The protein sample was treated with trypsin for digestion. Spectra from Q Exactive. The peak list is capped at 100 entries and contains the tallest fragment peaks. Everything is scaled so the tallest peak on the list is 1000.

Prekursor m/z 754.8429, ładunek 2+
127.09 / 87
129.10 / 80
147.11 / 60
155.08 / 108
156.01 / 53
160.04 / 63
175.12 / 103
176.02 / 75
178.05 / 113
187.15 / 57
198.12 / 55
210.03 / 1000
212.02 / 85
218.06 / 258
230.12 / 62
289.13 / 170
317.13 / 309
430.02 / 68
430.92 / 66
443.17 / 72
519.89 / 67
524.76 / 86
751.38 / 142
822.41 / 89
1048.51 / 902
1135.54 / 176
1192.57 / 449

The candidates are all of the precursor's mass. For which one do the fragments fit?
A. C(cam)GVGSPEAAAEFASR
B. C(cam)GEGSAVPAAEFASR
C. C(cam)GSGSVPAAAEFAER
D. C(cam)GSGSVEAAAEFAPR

Answer: A, C(cam)GVGSPEAAAEFASR. Ion types: b and y; matched: 9 for A, 3 for B, 2 for C and 2 for D.

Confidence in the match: 0.99
What each peak is: 175.12 -> y1; 751.38 -> y7; 822.41 -> y8; 1048.51 -> y10; 524.76 -> y10^2+; 1135.54 -> y11; 1192.57 -> y12; 218.06 -> b2; 317.13 -> b3; 443.17 -> b5-H2O; 289.13 -> a3